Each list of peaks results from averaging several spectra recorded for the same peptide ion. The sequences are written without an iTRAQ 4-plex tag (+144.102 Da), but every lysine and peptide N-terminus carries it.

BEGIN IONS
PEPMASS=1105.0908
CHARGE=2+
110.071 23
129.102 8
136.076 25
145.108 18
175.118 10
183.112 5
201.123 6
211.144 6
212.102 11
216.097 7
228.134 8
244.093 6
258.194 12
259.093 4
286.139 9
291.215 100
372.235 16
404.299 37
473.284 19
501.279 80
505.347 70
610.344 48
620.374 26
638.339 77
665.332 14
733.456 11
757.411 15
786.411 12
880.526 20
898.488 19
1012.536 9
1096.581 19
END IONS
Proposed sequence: LNEHFLNTTDFLDTIK
Match probability: 99%
Mods: only the fixed ones
Calculated monoisotopic mass: 2208.1670 Da
Bonds covered: 12 of 15
Fragment ions: 110.071 = Imm-H, 145.108 = intact tag, 216.097 = internal NT, 228.134 = internal LN, 244.093 = internal NE, 258.194 = b1+, 291.215 = y1+, 372.235 = b2+, 404.299 = y2+, 473.284 = a3+, 501.279 = b3+, 505.347 = y3+, 610.344 = a4+, 620.374 = y4+, 638.339 = b4+, 665.332 = b10++, 733.456 = y5+, 880.526 = y6+, 898.488 = b6+, 1012.536 = b7+

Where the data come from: organism=Plasmodium falciparum. Fragmentation was carried out by HCD.